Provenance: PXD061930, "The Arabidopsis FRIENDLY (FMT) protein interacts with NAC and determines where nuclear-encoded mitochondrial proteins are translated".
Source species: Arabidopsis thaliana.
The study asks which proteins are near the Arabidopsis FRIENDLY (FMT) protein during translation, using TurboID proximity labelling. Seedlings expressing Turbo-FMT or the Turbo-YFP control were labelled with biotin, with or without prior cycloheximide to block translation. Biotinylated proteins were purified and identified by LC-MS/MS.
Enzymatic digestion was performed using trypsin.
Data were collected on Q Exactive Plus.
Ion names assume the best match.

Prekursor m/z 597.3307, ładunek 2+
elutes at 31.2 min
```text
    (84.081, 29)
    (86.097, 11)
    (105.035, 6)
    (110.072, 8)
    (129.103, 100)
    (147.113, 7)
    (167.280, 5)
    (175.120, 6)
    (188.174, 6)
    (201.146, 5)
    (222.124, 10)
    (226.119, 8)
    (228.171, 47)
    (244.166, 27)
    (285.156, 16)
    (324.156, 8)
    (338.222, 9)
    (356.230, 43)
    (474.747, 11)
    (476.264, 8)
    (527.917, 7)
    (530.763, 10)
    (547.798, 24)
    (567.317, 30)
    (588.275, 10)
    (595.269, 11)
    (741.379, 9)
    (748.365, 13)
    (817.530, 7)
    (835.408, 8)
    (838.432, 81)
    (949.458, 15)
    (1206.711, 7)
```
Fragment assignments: 84.081 = Imm-K-NH3, 129.103 = y1-H2O, 147.113 = y1, 226.119 = int(QP), 228.171 = b2, 244.166 = y2, 324.156 = int(PPE), 338.222 = b3-H2O, 356.230 = b3, 474.747 = y9-H2O²⁺, 547.798 = y10²⁺, 567.317 = y5, 595.269 = int(PSSPPE), 741.379 = y7, 838.432 = y8, 949.458 = y9-NH3
Hits:
- VKQPSSPPEPK [99%]
PTMs: none
Calculated mass: 1192.6452 Da
Error: +1.4 ppm
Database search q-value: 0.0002
Observed mass: 1192.647 Da
Order not shown by the fragments: P7-E9